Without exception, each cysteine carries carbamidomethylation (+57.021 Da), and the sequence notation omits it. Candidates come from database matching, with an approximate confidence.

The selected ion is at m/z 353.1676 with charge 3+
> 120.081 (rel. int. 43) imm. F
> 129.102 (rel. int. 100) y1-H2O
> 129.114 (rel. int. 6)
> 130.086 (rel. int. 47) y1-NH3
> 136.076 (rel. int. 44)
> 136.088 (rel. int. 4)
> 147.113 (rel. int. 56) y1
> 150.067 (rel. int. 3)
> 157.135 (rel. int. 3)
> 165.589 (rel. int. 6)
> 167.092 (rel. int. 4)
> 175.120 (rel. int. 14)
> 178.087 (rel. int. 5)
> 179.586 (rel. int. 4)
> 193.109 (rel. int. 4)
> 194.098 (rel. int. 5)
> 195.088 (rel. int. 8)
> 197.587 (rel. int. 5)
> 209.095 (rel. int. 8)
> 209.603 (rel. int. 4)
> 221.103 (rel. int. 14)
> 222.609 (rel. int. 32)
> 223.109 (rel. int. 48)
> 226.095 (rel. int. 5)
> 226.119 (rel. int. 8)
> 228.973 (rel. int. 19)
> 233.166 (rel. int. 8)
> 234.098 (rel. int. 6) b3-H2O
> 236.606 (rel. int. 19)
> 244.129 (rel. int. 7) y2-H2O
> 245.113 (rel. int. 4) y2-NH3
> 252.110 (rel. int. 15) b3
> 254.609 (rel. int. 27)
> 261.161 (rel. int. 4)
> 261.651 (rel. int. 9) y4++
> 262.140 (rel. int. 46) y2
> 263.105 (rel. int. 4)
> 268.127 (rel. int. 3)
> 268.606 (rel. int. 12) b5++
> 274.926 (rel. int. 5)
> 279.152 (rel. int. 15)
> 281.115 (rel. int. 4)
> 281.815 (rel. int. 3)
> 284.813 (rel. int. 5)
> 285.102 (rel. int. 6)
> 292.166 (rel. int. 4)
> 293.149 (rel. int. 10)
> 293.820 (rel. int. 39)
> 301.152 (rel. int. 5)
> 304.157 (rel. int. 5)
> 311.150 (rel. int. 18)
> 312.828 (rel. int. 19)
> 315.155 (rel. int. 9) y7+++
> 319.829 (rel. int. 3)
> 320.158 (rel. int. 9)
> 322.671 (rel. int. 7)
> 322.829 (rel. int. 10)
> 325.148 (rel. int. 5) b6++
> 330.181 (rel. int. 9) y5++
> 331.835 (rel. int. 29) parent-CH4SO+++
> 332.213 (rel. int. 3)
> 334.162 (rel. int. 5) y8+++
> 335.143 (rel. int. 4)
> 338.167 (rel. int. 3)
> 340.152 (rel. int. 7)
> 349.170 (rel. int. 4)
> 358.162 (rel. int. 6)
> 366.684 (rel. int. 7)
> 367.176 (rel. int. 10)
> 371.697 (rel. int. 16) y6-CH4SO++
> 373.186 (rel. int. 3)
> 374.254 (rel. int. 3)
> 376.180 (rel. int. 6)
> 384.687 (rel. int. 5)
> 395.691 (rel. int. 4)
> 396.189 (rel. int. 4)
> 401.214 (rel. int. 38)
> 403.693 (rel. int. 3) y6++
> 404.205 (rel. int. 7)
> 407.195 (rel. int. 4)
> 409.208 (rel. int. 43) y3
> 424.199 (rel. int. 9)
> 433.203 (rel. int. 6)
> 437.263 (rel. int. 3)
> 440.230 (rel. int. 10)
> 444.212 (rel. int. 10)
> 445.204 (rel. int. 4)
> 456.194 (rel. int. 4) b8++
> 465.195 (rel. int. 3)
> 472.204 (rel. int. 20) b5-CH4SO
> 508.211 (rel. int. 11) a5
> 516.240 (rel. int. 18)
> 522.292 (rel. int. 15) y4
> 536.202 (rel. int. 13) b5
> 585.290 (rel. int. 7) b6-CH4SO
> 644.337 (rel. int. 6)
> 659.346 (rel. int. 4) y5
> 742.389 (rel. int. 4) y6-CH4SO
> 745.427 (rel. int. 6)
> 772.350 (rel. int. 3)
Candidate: GGHM[Oxidation]HLFDK
Confidence: 0.99
PTMs: oxidation on M4
Formula: C46H68N14O13S
Theoretical neutral mass: 1056.4811 Da
Precursor error: -0.1 ppm
Cleavages seen: 8 of 8
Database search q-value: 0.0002
Observed mass: 1056.481 Da
Residues whose order the peaks leave open: none

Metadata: Experimental condition: organism: Metallosphaera javensis and Candidatus Micrarchaeota ARM-1; material: whole cells; treatment: co-culture with symbiont ARM-1. Proteolysis was carried out with trypsin. Instrument and fragmentation method: Orbitrap Exploris 480, HCD.